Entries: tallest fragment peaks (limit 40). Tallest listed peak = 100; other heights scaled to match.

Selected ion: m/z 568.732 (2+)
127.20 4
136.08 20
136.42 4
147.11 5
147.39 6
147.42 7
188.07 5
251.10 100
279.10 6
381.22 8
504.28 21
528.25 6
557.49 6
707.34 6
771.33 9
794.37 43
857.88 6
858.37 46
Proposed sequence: DYSDQM[Oxidation]FSK [high]
Calculated monoisotopic mass: 1135.4492 Da; Intensity explained: 81%; Cleavages seen: 5 of 8; Residues whose order the peaks leave open: D1-Y2, D4-Q5, F7-S8
Peaks accounted for:
y1 147.11
y3 381.22
y4 528.25
y6 771.33
y7 858.37
b2 279.10
y6-64 707.34
y7-64 794.37
a2 251.10
immonium Y 136.08

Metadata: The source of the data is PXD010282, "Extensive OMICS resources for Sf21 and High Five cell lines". Species in the dataset: Spodoptera frugiperda and Trichoplusia ni. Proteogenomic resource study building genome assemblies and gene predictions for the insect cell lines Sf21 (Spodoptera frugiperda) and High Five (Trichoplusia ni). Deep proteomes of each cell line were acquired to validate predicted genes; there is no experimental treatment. Experimental condition: strain: High Five; material: cells; extract: tryptic peptides, high pH reversed-phase prefractionated; method: MaxQuant Andromeda peak list, HCD FTMS. The protein sample was treated with trypsin for digestion. The software merged each recognised isotope cluster into one peak at charge 1.